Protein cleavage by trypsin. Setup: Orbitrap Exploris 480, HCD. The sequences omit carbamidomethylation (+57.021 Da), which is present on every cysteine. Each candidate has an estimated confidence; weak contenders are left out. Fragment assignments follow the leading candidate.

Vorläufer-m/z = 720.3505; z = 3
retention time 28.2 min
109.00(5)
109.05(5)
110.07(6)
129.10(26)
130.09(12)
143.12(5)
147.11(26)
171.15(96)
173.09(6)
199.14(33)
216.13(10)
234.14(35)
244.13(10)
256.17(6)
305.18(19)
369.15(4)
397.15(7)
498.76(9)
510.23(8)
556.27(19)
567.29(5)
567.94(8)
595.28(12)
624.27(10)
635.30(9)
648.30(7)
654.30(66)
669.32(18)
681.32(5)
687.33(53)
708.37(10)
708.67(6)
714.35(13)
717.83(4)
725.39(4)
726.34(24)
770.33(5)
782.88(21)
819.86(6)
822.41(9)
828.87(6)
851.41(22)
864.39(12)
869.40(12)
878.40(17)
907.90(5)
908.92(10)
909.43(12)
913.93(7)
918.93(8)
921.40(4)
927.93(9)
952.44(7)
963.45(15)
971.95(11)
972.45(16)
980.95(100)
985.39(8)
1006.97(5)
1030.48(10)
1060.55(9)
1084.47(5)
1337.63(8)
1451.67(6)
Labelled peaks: y1 +K at 147.11; y2 +S at 234.14; y3 +A at 305.18; y7 at 725.39; y9²⁺ +RD at 498.76; y10²⁺ +D at 556.27; y12 +PE at 1337.63; y12²⁺ at 669.32; y13 +N at 1451.67; y13²⁺ at 726.34; y14²⁺ +I at 782.88; y15²⁺ +H at 851.41; y16²⁺ +D at 908.92; y17²⁺ +S at 952.44; y17³⁺ at 635.30; y18²⁺ +G at 980.95; y18³⁺ at 654.30; y19²⁺ +V at 1030.48; y19³⁺ at 687.33; b2 +VV at 199.14; b3 +G at 256.17; b6 +SDH at 595.28; b7 +I at 708.37; b8 +N at 822.41; b13²⁺ at 717.83; b16²⁺ +FSS at 878.40; b17²⁺ +V at 927.93; b18²⁺ +A at 963.45; b19²⁺ +S at 1006.97; y1-H2O at 129.10; y1-NH3 at 130.09; y2-H2O at 216.13; y18-H2O²⁺ at 971.95; y18-NH3²⁺ at 972.45; b16-H2O²⁺ at 869.40; b17-H2O²⁺ at 918.93; a2 at 171.15; a6 at 567.29; precursor-H2O³⁺ at 714.35; internal-VGS at 244.13; internal-GSDH at 397.15; Imm-H at 110.07; y16²⁺ iso1 at 909.43
Best match: VVGSDHINPEDRDFSSVASK (0.99)
Elemental formula: C91H143N27O34; Theoretical neutral mass: 2158.0291 Da; Precursor error: +0.3 ppm; Cleavages seen: 15 of 19; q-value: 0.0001; Source protein: Branched-chain amino acid ABC transporter substrate-binding protein (C0Q91_25565, A0A2A2UM29); Position in protein: 219-238; Organism: Streptomyces albidoflavus